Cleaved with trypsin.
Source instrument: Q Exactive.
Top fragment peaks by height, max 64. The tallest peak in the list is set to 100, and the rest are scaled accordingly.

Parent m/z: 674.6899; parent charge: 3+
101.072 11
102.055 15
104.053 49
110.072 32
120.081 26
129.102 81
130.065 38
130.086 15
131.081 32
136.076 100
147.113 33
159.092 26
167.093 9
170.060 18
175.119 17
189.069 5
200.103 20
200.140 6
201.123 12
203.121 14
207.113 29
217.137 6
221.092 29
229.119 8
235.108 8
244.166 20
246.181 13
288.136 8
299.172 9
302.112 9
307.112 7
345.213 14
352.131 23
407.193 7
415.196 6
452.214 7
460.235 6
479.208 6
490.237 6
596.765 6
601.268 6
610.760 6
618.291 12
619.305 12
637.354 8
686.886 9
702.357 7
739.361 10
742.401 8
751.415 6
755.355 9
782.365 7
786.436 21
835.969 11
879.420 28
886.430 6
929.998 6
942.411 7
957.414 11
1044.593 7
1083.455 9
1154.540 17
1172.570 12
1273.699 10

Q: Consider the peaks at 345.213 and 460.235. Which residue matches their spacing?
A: Difference 115.022, in line with aspartate (D) (residue mass 115.027).

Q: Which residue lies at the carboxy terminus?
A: That is lysine (K).

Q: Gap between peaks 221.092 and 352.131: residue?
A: Here the gap is 131.039, a match for methionine (M) with its residue mass of 131.040.

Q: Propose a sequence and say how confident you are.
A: YGMVAQVTQTLKLEDTPK (prob. 0.99)

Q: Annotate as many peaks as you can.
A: 147.113 = y1; 244.166 = y2; 345.213 = y3; 460.235 = y4; 1044.593 = y9; 1273.699 = y11; 637.354 = y11^2; 686.886 = y12^2; 786.436 = y14^2; 835.969 = y15^2; 929.998 = y17^2; 221.092 = b2; 352.131 = b3; 129.102 = y1-18; 130.086 = y1-17; 742.401 = y13-17^2; 288.136 = internal GMV; 299.172 = internal VAQ; 101.072 = immonium Q; 102.055 = immonium E; 104.053 = immonium M; 136.076 = immonium Y